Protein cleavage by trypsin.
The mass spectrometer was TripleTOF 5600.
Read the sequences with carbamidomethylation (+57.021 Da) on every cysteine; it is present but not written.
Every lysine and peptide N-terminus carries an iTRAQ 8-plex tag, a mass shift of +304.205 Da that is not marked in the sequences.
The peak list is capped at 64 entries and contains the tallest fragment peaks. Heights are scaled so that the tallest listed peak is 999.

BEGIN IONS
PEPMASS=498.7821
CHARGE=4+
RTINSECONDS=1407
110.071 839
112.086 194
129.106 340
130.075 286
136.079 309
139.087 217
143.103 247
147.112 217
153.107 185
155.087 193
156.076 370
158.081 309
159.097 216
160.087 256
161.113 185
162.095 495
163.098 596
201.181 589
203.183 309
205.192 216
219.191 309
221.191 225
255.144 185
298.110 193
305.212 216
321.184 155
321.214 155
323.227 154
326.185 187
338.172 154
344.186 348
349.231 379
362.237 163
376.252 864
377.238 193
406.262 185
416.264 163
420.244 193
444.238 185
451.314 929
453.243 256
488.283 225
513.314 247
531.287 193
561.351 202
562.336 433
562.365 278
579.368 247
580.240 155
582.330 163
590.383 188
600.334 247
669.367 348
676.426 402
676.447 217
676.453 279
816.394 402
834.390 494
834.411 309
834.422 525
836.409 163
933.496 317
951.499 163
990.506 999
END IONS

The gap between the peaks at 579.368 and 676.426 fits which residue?
The spacing comes out at 97.058. That corresponds to proline (P), residue mass 97.053.

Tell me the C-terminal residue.
That is lysine (K).

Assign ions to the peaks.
{"imm. H": 110.071, "cleaved tag": 305.212, "b4++": 344.186, "b1+": 376.252, "y1+": 451.314, "internal NLPQ": 453.243, "b2+": 513.314, "y2+": 579.368, "b3-H2O+": 582.330, "b3+": 600.334, "b4-H2O+": 669.367, "y3+": 676.426, "b5-H2O+": 816.394, "b5+": 834.411, "b7+": 990.506}

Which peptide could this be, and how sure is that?
AHSSM[Oxidation]VGVNLPQK
Confidence: high, 99%

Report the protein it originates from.
Phosphoglycerate kinase (PGK2, A0ABI7YIU8), residues 281 to 293 (shared; other genes: 1).

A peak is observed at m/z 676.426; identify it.
Peak at m/z 676.426, assigned y3+: the last 3 residues (PQK), charge 1+.

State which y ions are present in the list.
y1, y2 and y3.

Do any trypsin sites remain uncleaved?
Count: 0.